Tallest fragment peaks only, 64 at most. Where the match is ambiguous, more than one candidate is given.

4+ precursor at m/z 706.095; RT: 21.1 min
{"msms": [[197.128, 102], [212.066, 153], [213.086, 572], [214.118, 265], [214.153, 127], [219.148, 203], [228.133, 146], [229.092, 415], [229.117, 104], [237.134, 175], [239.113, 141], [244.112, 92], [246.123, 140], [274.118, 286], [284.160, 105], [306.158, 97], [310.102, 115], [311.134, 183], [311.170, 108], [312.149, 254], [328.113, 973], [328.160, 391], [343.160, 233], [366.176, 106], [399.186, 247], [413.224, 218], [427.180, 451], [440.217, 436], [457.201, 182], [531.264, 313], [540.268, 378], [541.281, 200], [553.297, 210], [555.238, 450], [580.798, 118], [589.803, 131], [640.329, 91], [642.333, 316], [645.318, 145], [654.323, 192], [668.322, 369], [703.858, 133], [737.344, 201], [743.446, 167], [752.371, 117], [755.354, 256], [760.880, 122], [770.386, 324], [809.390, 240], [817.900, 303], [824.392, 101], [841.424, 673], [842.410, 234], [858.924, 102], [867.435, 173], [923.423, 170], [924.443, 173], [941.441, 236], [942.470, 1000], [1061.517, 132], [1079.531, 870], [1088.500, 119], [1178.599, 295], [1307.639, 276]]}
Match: DPDVQISWFVNNVEVHTAQTQTHR
Confidence in the match: 98%
Other possibilities: nothing close
Elemental formula: C123H185N37O40
Matched intensity: 85%
Precursor neutral mass: 2820.351 Da
Residues whose order the peaks leave open: D1-P2, T22-R24
Annotated peaks:
  213.09 b2+
  214.12 int(VN)
  228.13 int(VQ)
  229.09 int(NN)
  229.12 int(VE)
  237.13 int(VH)
  239.11 int(HT)
  246.12 int(SW-CO)
  274.12 int(SW)
  310.10 b3-H2O+
  328.11 b3+
  328.16 int(VNN)
  343.16 int(DVQ)
  366.18 int(EVH)
  399.19 a4+
  413.22 y3+
  427.18 b4+
  457.20 int(NNVE)
  531.26 y9-H2O++
  540.27 y9++
  541.28 y4+
  553.30 int(PDVQI)
  555.24 b5+
  580.80 y10-H2O++
  589.80 y10++
  640.33 a6+
  642.33 y5+
  645.32 y11-H2O++
  654.32 y11++
  668.32 b6+
  703.86 y12++
  737.34 b7-H2O+
  752.37 y6-H2O+
  755.35 b7+
  760.88 y13++
  770.39 y6+
  809.39 y14-NH3++
  817.90 y14++
  824.39 y7-NH3+
  841.42 y7+
  858.92 y15-NH3++
  867.44 y15++
  923.42 b8-H2O+
  941.44 b8+
  942.47 y8+
  1061.52 y9-H2O+
  1079.53 y9+
  1088.50 b9+
  1178.60 y10+
  1307.64 y11+

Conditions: Digestion of the proteins employed trypsin. The measurements used Q Exactive as the mass spectrometer and HCD for fragmentation.